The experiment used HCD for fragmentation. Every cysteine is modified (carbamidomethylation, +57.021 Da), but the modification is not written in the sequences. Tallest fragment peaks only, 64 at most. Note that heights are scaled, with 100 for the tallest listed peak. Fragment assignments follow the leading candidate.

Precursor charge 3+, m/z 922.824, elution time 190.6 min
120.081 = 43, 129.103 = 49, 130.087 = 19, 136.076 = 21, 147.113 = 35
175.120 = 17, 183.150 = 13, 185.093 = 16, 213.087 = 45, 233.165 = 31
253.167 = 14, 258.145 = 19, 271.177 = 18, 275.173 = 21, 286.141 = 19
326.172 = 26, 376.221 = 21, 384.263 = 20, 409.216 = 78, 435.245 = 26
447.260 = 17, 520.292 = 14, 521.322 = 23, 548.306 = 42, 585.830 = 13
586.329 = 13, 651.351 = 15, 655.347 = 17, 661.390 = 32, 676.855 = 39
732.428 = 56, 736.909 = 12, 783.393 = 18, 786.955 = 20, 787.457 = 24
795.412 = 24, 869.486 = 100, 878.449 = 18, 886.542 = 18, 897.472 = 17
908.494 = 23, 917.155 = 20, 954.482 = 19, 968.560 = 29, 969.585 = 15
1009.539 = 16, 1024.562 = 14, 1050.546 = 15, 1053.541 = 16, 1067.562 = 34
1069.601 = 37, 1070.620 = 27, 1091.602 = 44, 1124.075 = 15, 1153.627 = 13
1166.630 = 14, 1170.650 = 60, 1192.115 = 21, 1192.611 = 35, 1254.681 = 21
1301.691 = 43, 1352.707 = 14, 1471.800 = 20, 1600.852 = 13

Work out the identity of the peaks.
147.113 -> y1+ | 275.173 -> y2+ | 376.221 -> y3+ | 447.260 -> y4+ | 548.306 -> y5+ | 661.390 -> y6+ | 732.428 -> y7+ | 869.486 -> y8+ | 435.245 -> y8++ | 968.560 -> y9+ | 1069.601 -> y10+ | 1170.650 -> y11+ | 585.830 -> y11++ | 1301.691 -> y12+ | 651.351 -> y12++ | 1471.800 -> y14+ | 1600.852 -> y15+ | 1192.115 -> y22++ | 271.177 -> b2+ | 384.263 -> b3+ | 521.322 -> b4+ | 954.482 -> b8+ | 1067.562 -> b9+ | 1166.630 -> b10+ | 1352.707 -> b12+ | 676.855 -> b12++ | 1053.541 -> b19++ | 129.103 -> y1-H2O+ | 130.087 -> y1-NH3+ | 258.145 -> y2-NH3+ | 1153.627 -> y11-NH3+ | 253.167 -> b2-H2O+ | 1050.546 -> b9-NH3+ | 917.155 -> parent-NH3+++ | 286.141 -> internal-VEG | 120.081 -> imm. F | 586.329 -> y11++ isotope | 1192.611 -> y22++ isotope

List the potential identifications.
[Carbamyl]-KVIHDNFGIVEGLMTTVHAITATQK
Chance of being right: 0.99

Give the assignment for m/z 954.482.
The ion observed at m/z 954.482 is b8+. It represents the first 8 residues (KVIHDNFG), charge 1+.

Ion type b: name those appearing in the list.
b2, b3, b4, b8, b9, b10, b12 and b19.